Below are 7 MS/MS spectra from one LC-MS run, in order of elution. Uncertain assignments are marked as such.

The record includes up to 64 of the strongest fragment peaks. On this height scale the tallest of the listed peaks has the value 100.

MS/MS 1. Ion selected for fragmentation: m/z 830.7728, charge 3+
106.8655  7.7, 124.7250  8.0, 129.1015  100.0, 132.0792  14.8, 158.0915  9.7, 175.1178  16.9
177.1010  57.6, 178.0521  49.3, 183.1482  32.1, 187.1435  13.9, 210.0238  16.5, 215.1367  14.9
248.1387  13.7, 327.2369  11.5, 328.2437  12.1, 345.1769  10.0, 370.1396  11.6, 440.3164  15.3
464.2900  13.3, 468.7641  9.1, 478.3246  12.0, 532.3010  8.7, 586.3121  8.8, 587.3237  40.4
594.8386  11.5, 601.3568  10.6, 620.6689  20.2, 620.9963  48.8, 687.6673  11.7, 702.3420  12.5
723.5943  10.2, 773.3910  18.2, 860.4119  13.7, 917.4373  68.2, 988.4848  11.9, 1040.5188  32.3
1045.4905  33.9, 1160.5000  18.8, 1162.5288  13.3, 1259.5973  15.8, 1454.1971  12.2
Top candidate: KVVITKDETTIVDGAGSADQVQGR as its M+3 isotope (90%)
Mods: none
Elemental formula: C104H179N31O39
Monoisotopic mass: 2486.2976 Da
Measured neutral mass: 2489.297 Da (M+3 peak)
Matched peaks:
106.8655  7.7 unknown, 124.7250  8.0 unknown, 129.1015  100.0 unknown, 132.0792  14.8 unknown, 158.0915  9.7 y1-NH3, 175.1178  16.9 y1
177.1010  57.6 unknown, 178.0521  49.3 unknown, 183.1482  32.1 unknown, 187.1435  13.9 unknown, 210.0238  16.5 unknown, 215.1367  14.9 unknown
248.1387  13.7 unknown, 327.2369  11.5 b3, 328.2437  12.1 unknown, 345.1769  10.0 int. TKD, 370.1396  11.6 unknown, 440.3164  15.3 b4
464.2900  13.3 unknown, 468.7641  9.1 unknown, 478.3246  12.0 unknown, 532.3010  8.7 unknown, 586.3121  8.8 unknown, 587.3237  40.4 y5
594.8386  11.5 unknown, 601.3568  10.6 unknown, 620.6689  20.2 unknown, 620.9963  48.8 unknown, 687.6673  11.7 unknown, 702.3420  12.5 y6
723.5943  10.2 unknown, 773.3910  18.2 y7, 860.4119  13.7 y8, 917.4373  68.2 y9, 988.4848  11.9 y10, 1040.5188  32.3 unknown
1045.4905  33.9 y11, 1160.5000  18.8 y12, 1162.5288  13.3 unknown, 1259.5973  15.8 y13, 1454.1971  12.2 unknown

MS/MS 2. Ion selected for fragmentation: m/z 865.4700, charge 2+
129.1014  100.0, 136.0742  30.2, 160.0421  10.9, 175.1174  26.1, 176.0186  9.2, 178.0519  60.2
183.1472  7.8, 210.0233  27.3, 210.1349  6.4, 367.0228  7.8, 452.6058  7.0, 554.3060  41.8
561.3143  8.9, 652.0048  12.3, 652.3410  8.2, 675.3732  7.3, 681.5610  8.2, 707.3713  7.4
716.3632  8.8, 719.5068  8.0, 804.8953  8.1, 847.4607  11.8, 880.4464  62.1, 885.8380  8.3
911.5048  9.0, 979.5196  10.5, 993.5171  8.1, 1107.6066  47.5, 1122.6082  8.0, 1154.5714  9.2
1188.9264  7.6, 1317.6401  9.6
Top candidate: KAVLYGADHVSLQTAR as its M+1 isotope (90%)
Mods: none
Elemental formula: C76H125N23O23
Monoisotopic mass: 1727.9319 Da
Measured neutral mass: 1728.925 Da (M+1 peak)
Matched peaks:
129.1014  100.0 unknown, 136.0742  30.2 imm(Y), 160.0421  10.9 unknown, 175.1174  26.1 y1, 176.0186  9.2 unknown, 178.0519  60.2 unknown
183.1472  7.8 unknown, 210.0233  27.3 unknown, 210.1349  6.4 unknown, 367.0228  7.8 unknown, 452.6058  7.0 unknown, 554.3060  41.8 unknown
561.3143  8.9 unknown, 652.0048  12.3 unknown, 652.3410  8.2 unknown, 675.3732  7.3 y6, 681.5610  8.2 unknown, 707.3713  7.4 unknown
716.3632  8.8 unknown, 719.5068  8.0 unknown, 804.8953  8.1 unknown, 847.4607  11.8 unknown, 880.4464  62.1 unknown, 885.8380  8.3 unknown
911.5048  9.0 y8, 979.5196  10.5 unknown, 993.5171  8.1 unknown, 1107.6066  47.5 unknown, 1122.6082  8.0 unknown, 1154.5714  9.2 y11
1188.9264  7.6 unknown, 1317.6401  9.6 y12

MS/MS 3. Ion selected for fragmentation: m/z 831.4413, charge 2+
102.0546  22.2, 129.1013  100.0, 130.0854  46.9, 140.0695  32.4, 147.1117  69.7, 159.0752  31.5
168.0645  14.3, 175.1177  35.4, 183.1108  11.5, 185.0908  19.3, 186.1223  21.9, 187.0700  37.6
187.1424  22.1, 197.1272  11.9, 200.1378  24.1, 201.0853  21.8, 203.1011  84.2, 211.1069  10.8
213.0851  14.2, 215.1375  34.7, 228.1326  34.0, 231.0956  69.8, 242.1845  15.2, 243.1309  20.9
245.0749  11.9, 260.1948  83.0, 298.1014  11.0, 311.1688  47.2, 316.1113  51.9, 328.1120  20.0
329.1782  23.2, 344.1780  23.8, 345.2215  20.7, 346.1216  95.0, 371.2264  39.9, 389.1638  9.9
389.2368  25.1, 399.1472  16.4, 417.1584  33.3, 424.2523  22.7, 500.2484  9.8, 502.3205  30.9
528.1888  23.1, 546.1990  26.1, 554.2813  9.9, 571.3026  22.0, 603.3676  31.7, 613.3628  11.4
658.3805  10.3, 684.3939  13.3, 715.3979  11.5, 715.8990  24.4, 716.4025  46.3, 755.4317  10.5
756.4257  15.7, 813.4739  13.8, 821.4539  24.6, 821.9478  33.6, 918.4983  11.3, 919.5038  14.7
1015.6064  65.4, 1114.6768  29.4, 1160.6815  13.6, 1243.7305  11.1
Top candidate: TEDAEVGKNLTLELK as its M+2 isotope (99%)
Mods: none
Elemental formula: C71H122N18O27
Monoisotopic mass: 1658.8727 Da
Measured neutral mass: 1660.868 Da (M+2 peak)
Matched peaks:
102.0546  22.2 imm(E), 129.1013  100.0 y1-H2O, 130.0854  46.9 y1-NH3, 140.0695  32.4 unknown, 147.1117  69.7 y1, 159.0752  31.5 int. DA-CO
168.0645  14.3 unknown, 175.1177  35.4 unknown, 183.1108  11.5 unknown, 185.0908  19.3 unknown, 186.1223  21.9 int. GK, 187.0700  37.6 int. DA
187.1424  22.1 int. LT-CO, 197.1272  11.9 int. LT-H2O, 200.1378  24.1 int. NL-CO, 201.0853  21.8 int. AE, 203.1011  84.2 a2, 211.1069  10.8 unknown
213.0851  14.2 b2-H2O, 215.1375  34.7 int. LT, 228.1326  34.0 int. NL, 231.0956  69.8 b2, 242.1845  15.2 y2-H2O, 243.1309  20.9 int. LE
245.0749  11.9 int. ED, 260.1948  83.0 y2, 298.1014  11.0 int. EDA-H2O, 311.1688  47.2 int. NLT-H2O, 316.1113  51.9 int. EDA, 328.1120  20.0 b3-H2O
329.1782  23.2 int. NLT, 344.1780  23.8 int. TLE, 345.2215  20.7 unknown, 346.1216  95.0 b3, 371.2264  39.9 y3-H2O, 389.1638  9.9 a4
389.2368  25.1 y3, 399.1472  16.4 b4-H2O, 417.1584  33.3 b4, 424.2523  22.7 unknown, 500.2484  9.8 unknown, 502.3205  30.9 y4
528.1888  23.1 b5-H2O, 546.1990  26.1 b5, 554.2813  9.9 unknown, 571.3026  22.0 unknown, 603.3676  31.7 y5, 613.3628  11.4 y11-H2O++
658.3805  10.3 unknown, 684.3939  13.3 unknown, 715.3979  11.5 y13++, 715.8990  24.4 y13++ iso1, 716.4025  46.3 y13++ iso2, 755.4317  10.5 unknown
756.4257  15.7 unknown, 813.4739  13.8 unknown, 821.4539  24.6 unknown, 821.9478  33.6 unknown, 918.4983  11.3 unknown, 919.5038  14.7 unknown
1015.6064  65.4 y9, 1114.6768  29.4 y10, 1160.6815  13.6 unknown, 1243.7305  11.1 unknown

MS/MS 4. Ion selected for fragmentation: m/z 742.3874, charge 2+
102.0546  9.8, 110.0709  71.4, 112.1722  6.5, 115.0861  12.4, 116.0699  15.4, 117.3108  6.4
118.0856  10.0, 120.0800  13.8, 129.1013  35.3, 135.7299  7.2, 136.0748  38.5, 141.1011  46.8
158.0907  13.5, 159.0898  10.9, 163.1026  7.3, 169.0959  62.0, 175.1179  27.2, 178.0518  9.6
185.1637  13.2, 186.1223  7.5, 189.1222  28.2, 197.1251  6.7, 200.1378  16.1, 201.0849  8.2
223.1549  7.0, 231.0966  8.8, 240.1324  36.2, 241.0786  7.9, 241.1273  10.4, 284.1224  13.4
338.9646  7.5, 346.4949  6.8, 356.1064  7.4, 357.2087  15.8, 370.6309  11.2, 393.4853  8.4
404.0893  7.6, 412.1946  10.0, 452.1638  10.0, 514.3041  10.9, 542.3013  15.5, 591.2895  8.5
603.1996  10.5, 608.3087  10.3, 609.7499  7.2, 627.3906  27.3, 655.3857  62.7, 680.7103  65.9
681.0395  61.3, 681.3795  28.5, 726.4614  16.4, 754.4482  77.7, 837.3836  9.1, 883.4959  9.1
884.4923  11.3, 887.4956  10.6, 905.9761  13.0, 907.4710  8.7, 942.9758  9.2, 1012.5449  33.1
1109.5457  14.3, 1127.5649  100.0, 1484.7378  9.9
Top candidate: (cam)-TRNLLVEEDPAAV (65%)
Measured neutral mass: 1482.760 Da
Matched peaks:
102.0546  9.8 imm(E), 110.0709  71.4 unknown, 112.1722  6.5 unknown, 115.0861  12.4 unknown, 116.0699  15.4 unknown, 117.3108  6.4 unknown
118.0856  10.0 y1, 120.0800  13.8 unknown, 129.1013  35.3 unknown, 135.7299  7.2 unknown, 136.0748  38.5 unknown, 141.1011  46.8 unknown
158.0907  13.5 unknown, 159.0898  10.9 unknown, 163.1026  7.3 unknown, 169.0959  62.0 unknown, 175.1179  27.2 unknown, 178.0518  9.6 unknown
185.1637  13.2 unknown, 186.1223  7.5 unknown, 189.1222  28.2 y2, 197.1251  6.7 unknown, 200.1378  16.1 unknown, 201.0849  8.2 unknown
223.1549  7.0 unknown, 231.0966  8.8 unknown, 240.1324  36.2 int. PAA, 241.0786  7.9 unknown, 241.1273  10.4 unknown, 284.1224  13.4 int. DPA
338.9646  7.5 unknown, 346.4949  6.8 unknown, 356.1064  7.4 unknown, 357.2087  15.8 y4, 370.6309  11.2 unknown, 393.4853  8.4 unknown
404.0893  7.6 unknown, 412.1946  10.0 b3-NH3, 452.1638  10.0 unknown, 514.3041  10.9 a4, 542.3013  15.5 b4, 591.2895  8.5 unknown
603.1996  10.5 unknown, 608.3087  10.3 unknown, 609.7499  7.2 unknown, 627.3906  27.3 a5, 655.3857  62.7 b5, 680.7103  65.9 unknown
681.0395  61.3 unknown, 681.3795  28.5 unknown, 726.4614  16.4 a6, 754.4482  77.7 b6, 837.3836  9.1 unknown, 883.4959  9.1 b7
884.4923  11.3 unknown, 887.4956  10.6 unknown, 905.9761  13.0 unknown, 907.4710  8.7 unknown, 942.9758  9.2 unknown, 1012.5449  33.1 b8
1109.5457  14.3 b9-H2O, 1127.5649  100.0 b9, 1484.7378  9.9 unknown

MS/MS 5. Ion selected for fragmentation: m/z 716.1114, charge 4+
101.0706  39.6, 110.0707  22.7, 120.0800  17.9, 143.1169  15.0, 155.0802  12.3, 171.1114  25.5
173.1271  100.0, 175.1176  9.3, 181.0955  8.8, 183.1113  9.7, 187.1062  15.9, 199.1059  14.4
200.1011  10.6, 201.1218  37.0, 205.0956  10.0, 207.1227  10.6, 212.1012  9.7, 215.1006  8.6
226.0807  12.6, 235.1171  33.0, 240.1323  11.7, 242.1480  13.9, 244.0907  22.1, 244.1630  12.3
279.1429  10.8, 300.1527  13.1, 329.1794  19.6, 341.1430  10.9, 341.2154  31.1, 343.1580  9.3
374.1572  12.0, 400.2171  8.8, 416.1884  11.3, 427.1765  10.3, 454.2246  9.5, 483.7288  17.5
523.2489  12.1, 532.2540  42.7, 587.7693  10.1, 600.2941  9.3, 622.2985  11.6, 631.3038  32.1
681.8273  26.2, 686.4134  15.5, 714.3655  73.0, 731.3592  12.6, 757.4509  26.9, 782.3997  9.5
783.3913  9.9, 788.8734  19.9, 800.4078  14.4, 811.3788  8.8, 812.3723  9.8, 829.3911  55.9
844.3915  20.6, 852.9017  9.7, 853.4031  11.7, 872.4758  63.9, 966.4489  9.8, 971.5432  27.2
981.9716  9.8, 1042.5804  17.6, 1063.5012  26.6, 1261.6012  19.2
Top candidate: SLQATGLEVGSIQDVTPTPHN(deam)GC(cam)RPPK as its M+1 isotope (90%)
Mods: deamidation on N21 and carbamidomethylation on C23
Elemental formula: C121H198N36O42S
Monoisotopic mass: 2859.4185 Da
Measured neutral mass: 2860.416 Da (M+1 peak)
Matched peaks:
101.0706  39.6 imm(Q), 110.0707  22.7 imm(H), 120.0800  17.9 unknown, 143.1169  15.0 unknown, 155.0802  12.3 unknown, 171.1114  25.5 y3++
173.1271  100.0 a2, 175.1176  9.3 unknown, 181.0955  8.8 int. TP-H2O, 183.1113  9.7 b2-H2O, 187.1062  15.9 int. DV-CO, 199.1059  14.4 int. TP
200.1011  10.6 int. QA, 201.1218  37.0 b2, 205.0956  10.0 unknown, 207.1227  10.6 int. PH-CO, 212.1012  9.7 unknown, 215.1006  8.6 int. DV
226.0807  12.6 unknown, 235.1171  33.0 int. PH, 240.1323  11.7 unknown, 242.1480  13.9 int. LQ, 244.0907  22.1 int. QD, 244.1630  12.3 y2
279.1429  10.8 unknown, 300.1527  13.1 int. GLE, 329.1794  19.6 b3, 341.1430  10.9 unknown, 341.2154  31.1 y3, 343.1580  9.3 int. QDV
374.1572  12.0 int. GC(cam)R, 400.2171  8.8 b4, 416.1884  11.3 unknown, 427.1765  10.3 unknown, 454.2246  9.5 unknown, 483.7288  17.5 y8++
523.2489  12.1 unknown, 532.2540  42.7 y9++, 587.7693  10.1 unknown, 600.2941  9.3 unknown, 622.2985  11.6 y11-H2O++, 631.3038  32.1 y11++
681.8273  26.2 y12++, 686.4134  15.5 unknown, 714.3655  73.0 y6, 731.3592  12.6 y13++, 757.4509  26.9 unknown, 782.3997  9.5 b8-H2O
783.3913  9.9 unknown, 788.8734  19.9 y14++, 800.4078  14.4 b8, 811.3788  8.8 unknown, 812.3723  9.8 y7-NH3, 829.3911  55.9 y7
844.3915  20.6 y15-NH3++, 852.9017  9.7 y15++, 853.4031  11.7 y15++ iso1, 872.4758  63.9 unknown, 966.4489  9.8 y8, 971.5432  27.2 unknown
981.9716  9.8 unknown, 1042.5804  17.6 unknown, 1063.5012  26.6 y9, 1261.6012  19.2 y11

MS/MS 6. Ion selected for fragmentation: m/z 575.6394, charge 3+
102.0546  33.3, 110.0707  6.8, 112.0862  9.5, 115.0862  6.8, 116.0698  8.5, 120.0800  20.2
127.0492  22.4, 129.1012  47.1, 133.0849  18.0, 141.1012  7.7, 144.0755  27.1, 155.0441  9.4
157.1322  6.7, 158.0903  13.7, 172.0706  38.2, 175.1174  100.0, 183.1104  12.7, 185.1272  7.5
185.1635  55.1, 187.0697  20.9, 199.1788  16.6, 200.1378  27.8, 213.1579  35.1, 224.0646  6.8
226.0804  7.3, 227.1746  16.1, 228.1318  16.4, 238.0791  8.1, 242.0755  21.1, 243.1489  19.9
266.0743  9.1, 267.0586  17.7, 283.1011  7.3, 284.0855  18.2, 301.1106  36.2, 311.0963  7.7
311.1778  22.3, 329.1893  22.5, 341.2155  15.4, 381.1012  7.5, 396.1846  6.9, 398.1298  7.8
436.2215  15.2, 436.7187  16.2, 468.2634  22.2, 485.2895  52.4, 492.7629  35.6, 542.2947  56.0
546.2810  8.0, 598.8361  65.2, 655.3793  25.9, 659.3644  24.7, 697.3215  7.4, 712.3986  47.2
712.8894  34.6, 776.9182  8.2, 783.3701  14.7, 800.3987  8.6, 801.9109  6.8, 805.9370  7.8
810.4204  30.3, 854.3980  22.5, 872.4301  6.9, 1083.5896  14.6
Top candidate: NGENLLVLAGEEPGRR as its M+1 isotope (99%)
Mods: none
Elemental formula: C72H122N24O25
Monoisotopic mass: 1722.9013 Da
Measured neutral mass: 1723.896 Da (M+1 peak)
Matched peaks:
102.0546  33.3 imm(E), 110.0707  6.8 unknown, 112.0862  9.5 imm(R-NH3), 115.0862  6.8 unknown, 116.0698  8.5 unknown, 120.0800  20.2 unknown
127.0492  22.4 unknown, 129.1012  47.1 unknown, 133.0849  18.0 unknown, 141.1012  7.7 unknown, 144.0755  27.1 a2, 155.0441  9.4 b2-NH3
157.1322  6.7 int. LA-CO, 158.0903  13.7 y1-NH3, 172.0706  38.2 b2, 175.1174  100.0 y1, 183.1104  12.7 unknown, 185.1272  7.5 int. LA
185.1635  55.1 int. LV-CO, 187.0697  20.9 int. GE, 199.1788  16.6 int. LL-CO, 200.1378  27.8 int. NL-CO, 213.1579  35.1 int. LV, 224.0646  6.8 unknown
226.0804  7.3 unknown, 227.1746  16.1 int. LL, 228.1318  16.4 int. NL, 238.0791  8.1 unknown, 242.0755  21.1 unknown, 243.1489  19.9 y4++
266.0743  9.1 unknown, 267.0586  17.7 unknown, 283.1011  7.3 b3-H2O, 284.0855  18.2 b3-NH3, 301.1106  36.2 b3, 311.0963  7.7 unknown
311.1778  22.3 int. PGR, 329.1893  22.5 unknown, 341.2155  15.4 int. NLL, 381.1012  7.5 unknown, 396.1846  6.9 unknown, 398.1298  7.8 b4-NH3
436.2215  15.2 y8++, 436.7187  16.2 y8++ iso1, 468.2634  22.2 y4-NH3, 485.2895  52.4 y4, 492.7629  35.6 y9++, 542.2947  56.0 y10++
546.2810  8.0 unknown, 598.8361  65.2 y11++, 655.3793  25.9 y12++, 659.3644  24.7 unknown, 697.3215  7.4 unknown, 712.3986  47.2 y13++
712.8894  34.6 unknown, 776.9182  8.2 y14++, 783.3701  14.7 y7-NH3, 800.3987  8.6 y7, 801.9109  6.8 unknown, 805.9370  7.8 unknown
810.4204  30.3 unknown, 854.3980  22.5 y8-NH3, 872.4301  6.9 unknown, 1083.5896  14.6 y10

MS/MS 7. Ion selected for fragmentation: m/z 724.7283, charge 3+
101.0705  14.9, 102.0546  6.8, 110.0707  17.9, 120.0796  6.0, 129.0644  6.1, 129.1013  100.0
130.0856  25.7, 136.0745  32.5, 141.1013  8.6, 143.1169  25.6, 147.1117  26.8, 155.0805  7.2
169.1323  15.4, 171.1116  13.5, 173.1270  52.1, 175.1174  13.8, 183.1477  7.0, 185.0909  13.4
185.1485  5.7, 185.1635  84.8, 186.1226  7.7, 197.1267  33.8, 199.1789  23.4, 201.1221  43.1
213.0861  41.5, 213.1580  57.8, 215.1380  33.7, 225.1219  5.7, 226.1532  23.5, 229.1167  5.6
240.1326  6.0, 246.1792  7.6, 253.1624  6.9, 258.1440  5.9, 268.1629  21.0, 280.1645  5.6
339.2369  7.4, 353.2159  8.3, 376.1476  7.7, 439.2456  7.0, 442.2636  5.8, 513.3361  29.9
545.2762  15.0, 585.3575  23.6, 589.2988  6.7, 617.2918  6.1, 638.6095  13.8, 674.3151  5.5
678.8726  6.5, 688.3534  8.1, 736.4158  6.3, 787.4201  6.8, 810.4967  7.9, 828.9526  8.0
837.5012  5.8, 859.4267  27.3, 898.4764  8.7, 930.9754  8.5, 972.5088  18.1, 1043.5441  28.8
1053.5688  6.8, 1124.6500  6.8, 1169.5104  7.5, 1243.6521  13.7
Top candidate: VIVPDYQLSLAIGKEGQNAR as its M+1 isotope (90%)
Mods: none
Elemental formula: C96H159N27O30
Monoisotopic mass: 2170.1746 Da
Measured neutral mass: 2171.163 Da (M+1 peak)
Matched peaks:
101.0705  14.9 imm(Q), 102.0546  6.8 imm(E), 110.0707  17.9 unknown, 120.0796  6.0 unknown, 129.0644  6.1 unknown, 129.1013  100.0 unknown
130.0856  25.7 unknown, 136.0745  32.5 imm(Y), 141.1013  8.6 unknown, 143.1169  25.6 unknown, 147.1117  26.8 unknown, 155.0805  7.2 unknown
169.1323  15.4 unknown, 171.1116  13.5 unknown, 173.1270  52.1 unknown, 175.1174  13.8 y1, 183.1477  7.0 unknown, 185.0909  13.4 unknown
185.1485  5.7 unknown, 185.1635  84.8 a2, 186.1226  7.7 unknown, 197.1267  33.8 unknown, 199.1789  23.4 unknown, 201.1221  43.1 unknown
213.0861  41.5 unknown, 213.1580  57.8 b2, 215.1380  33.7 unknown, 225.1219  5.7 unknown, 226.1532  23.5 unknown, 229.1167  5.6 unknown
240.1326  6.0 unknown, 246.1792  7.6 unknown, 253.1624  6.9 unknown, 258.1440  5.9 unknown, 268.1629  21.0 unknown, 280.1645  5.6 unknown
339.2369  7.4 unknown, 353.2159  8.3 unknown, 376.1476  7.7 int. PDY, 439.2456  7.0 unknown, 442.2636  5.8 int. QLSL, 513.3361  29.9 unknown
545.2762  15.0 y5, 585.3575  23.6 unknown, 589.2988  6.7 unknown, 617.2918  6.1 unknown, 638.6095  13.8 unknown, 674.3151  5.5 y6
678.8726  6.5 y13++, 688.3534  8.1 unknown, 736.4158  6.3 unknown, 787.4201  6.8 unknown, 810.4967  7.9 unknown, 828.9526  8.0 unknown
837.5012  5.8 unknown, 859.4267  27.3 y8, 898.4764  8.7 unknown, 930.9754  8.5 unknown, 972.5088  18.1 y9, 1043.5441  28.8 y10
1053.5688  6.8 unknown, 1124.6500  6.8 unknown, 1169.5104  7.5 unknown, 1243.6521  13.7 y12

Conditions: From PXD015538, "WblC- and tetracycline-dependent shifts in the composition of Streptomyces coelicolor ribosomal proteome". Sample species: Streptomyces coelicolor A3(2). The study tests whether the antibiotic-responsive transcription factor WblC (WhiB7) changes the protein composition of ribosomes during tetracycline stress in Streptomyces coelicolor. 70S ribosome fractions from untreated wild type, tetracycline-treated wild type and tetracycline-treated ΔwblC cells were compared by label-free quantitative proteomics. Digestion was done with trypsin. The mass spectrometer used was Q Exactive, with HCD as the fragmentation method.